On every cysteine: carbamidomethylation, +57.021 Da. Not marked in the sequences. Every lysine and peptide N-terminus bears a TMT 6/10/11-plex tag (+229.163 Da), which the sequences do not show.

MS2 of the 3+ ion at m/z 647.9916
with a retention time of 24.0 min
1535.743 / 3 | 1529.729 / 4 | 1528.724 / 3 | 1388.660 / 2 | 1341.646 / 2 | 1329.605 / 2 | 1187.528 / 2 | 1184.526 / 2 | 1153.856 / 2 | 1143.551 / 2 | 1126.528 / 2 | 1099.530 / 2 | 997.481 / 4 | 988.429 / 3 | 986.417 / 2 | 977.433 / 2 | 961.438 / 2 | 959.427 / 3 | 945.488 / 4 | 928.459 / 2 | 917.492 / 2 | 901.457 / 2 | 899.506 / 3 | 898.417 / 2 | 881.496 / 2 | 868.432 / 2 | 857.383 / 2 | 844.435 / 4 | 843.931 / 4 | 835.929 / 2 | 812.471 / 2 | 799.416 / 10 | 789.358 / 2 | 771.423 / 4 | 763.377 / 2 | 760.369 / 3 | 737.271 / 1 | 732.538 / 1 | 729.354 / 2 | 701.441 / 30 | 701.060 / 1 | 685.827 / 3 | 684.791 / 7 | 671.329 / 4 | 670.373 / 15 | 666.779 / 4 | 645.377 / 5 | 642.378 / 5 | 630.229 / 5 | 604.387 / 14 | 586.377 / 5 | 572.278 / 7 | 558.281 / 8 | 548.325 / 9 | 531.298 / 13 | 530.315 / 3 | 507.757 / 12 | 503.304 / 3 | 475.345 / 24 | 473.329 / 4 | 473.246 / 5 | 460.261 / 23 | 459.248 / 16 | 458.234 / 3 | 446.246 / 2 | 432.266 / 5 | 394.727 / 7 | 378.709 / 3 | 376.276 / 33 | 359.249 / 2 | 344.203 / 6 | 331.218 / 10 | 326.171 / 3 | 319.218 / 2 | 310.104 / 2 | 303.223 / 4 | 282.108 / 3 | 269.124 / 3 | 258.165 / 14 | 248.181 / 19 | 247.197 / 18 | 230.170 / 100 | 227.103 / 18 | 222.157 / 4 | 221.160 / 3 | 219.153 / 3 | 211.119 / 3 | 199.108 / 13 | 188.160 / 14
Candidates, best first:
1. TEAREES(ph)EPEVK, almost certain, 99%
Modifications: phosphorylation on S7
Monoisotopic mass: 1940.9498 Da
Source protein: Microtubule-associated protein 1A (MAP1A, P78559)
Location: 638-649
Organism: Homo sapiens
Order not fixed by the main ion series: S7-E8
Fragment ions:
y1: 376.28
y2: 475.35
y3: 604.39
y4: 701.44
y6: 997.48
y7: 1126.53
b1: 331.22
b2: 460.26
b3: 531.30
b4 2+: 344.20
b6: 945.49
b6 2+: 473.25
y1-NH3: 359.25
y3-H2O: 586.38
y5-H2O: 812.47
y6-H3PO4: 899.51
b4-NH3: 670.37
b5-NH3: 799.42
b6-NH3: 928.46
b7-H3PO4 2+: 507.76
b8-H3PO4: 1143.55
b8-H3PO4 2+: 572.28
a1: 303.22
a2: 432.27
a3: 503.30
a6: 917.49
internal-PEV: 326.17
cleaved tag: 230.17

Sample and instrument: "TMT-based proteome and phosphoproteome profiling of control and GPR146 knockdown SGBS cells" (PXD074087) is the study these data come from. Sample source (organism): Homo sapiens. Recorded for this sample: strain: SGBS; material: preadipocyte cells; extract: TiO2-enriched phosphopeptides; multiplexed conditions: control and GPR146 knockdown, 3 replicates each. The proteins had been digested by trypsin. Data were collected with HCD fragmentation on Orbitrap Fusion Lumos.